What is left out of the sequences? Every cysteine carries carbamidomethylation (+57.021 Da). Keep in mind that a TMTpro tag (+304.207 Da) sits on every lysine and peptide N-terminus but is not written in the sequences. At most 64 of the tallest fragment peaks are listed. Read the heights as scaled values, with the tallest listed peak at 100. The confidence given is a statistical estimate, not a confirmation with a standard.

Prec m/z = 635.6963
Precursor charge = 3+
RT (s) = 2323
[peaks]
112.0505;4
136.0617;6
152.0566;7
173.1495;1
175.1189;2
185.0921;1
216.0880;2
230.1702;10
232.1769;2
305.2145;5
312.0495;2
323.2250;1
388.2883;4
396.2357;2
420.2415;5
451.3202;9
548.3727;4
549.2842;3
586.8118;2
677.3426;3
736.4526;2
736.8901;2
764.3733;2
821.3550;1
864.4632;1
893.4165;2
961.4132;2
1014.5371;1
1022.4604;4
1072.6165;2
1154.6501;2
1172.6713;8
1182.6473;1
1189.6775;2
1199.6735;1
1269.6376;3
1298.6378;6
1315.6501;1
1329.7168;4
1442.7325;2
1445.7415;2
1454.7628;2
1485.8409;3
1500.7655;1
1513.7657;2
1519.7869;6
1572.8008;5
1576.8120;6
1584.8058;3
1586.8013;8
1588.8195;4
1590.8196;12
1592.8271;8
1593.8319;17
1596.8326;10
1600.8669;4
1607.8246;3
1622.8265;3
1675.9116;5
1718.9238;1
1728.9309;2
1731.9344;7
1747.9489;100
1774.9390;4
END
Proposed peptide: DEQSEEKK
Est. probability: 90%
Modifications: only the fixed ones; Monoisotopic mass: 1904.0673 Da; Error: -0.1 ppm; Protein's organism: Mus musculus; Precursor neutral mass: 1904.067 Da
Assigned peaks: 451.32 is y1, 420.24 is b1, 305.21 is whole tag, 1022.46 is b6, 1485.84 is y7, 549.28 is b2, 677.34 is b3, 893.42 is b5, 1454.76 is b7, 764.37 is b4

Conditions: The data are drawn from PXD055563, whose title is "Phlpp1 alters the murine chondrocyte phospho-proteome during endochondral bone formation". This one is from Mus musculus. Recorded for this sample: material: chondrocytes; extract: phosphopeptide enriched (Fe-NTA); fraction: 06. Protease used: trypsin. The mass spectrometer used for acquisition was Orbitrap Fusion Lumos.